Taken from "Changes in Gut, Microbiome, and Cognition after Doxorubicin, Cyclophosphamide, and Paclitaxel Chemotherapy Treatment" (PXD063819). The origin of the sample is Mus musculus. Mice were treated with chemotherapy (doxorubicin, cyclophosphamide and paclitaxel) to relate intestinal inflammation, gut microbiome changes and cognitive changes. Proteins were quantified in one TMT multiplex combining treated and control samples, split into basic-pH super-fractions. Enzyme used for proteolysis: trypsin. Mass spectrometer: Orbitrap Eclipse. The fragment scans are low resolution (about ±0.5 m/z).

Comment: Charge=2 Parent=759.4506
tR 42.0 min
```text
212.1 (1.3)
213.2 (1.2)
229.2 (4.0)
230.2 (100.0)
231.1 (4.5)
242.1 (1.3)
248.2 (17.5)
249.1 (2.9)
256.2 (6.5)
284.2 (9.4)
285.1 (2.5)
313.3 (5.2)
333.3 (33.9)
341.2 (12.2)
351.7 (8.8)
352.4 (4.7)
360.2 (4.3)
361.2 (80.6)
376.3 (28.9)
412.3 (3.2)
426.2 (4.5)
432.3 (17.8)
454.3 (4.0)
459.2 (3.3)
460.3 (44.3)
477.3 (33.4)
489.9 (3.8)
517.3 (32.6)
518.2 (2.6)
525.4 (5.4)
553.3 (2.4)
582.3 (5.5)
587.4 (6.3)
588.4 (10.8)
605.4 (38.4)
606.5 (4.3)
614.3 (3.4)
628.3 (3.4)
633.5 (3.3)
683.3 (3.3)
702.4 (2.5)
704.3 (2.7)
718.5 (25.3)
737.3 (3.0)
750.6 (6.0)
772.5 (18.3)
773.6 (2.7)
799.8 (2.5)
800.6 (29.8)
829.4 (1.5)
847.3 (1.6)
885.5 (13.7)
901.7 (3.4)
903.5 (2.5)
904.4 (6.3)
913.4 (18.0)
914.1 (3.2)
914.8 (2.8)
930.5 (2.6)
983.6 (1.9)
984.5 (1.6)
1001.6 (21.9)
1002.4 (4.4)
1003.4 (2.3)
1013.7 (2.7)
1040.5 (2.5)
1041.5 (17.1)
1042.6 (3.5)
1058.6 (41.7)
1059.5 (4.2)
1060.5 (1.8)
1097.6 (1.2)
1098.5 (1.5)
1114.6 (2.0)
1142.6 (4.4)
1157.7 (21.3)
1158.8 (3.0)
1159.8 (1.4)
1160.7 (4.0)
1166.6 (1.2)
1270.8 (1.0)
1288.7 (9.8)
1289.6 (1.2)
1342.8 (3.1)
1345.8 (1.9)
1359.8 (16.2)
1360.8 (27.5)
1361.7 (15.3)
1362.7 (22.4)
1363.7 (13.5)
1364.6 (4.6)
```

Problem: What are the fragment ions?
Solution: [(376.3, "y1+"), (477.3, "y2+"), (605.4, "y3+"), (718.5, "y4+"), (800.6, "b6+"), (913.4, "b7+"), (1041.5, "b8+"), (1142.6, "b9+"), (460.3, "y2-NH3+"), (587.4, "y3-H2O+"), (588.4, "y3-NH3+"), (454.3, "b2-H2O+"), (772.5, "a6+"), (885.5, "a7+"), (1013.7, "a8+"), (750.6, "prec-H2O++"), (606.5, "y3+ M+1"), (1042.6, "b8+ M+1")]

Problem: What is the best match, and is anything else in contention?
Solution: [TMT6plex]-EIEAAGLQTK[TMT6plex]
Confidence: confident, 99%

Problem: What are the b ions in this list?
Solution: b6, b7, b8 and b9.

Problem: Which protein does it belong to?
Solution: Centromere-associated protein E (Cenpe, E9QKK1), residues 1220 to 1229.

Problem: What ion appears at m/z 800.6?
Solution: m/z 800.6: b6+, the first 6 residues (EIEAAG), charge 1+.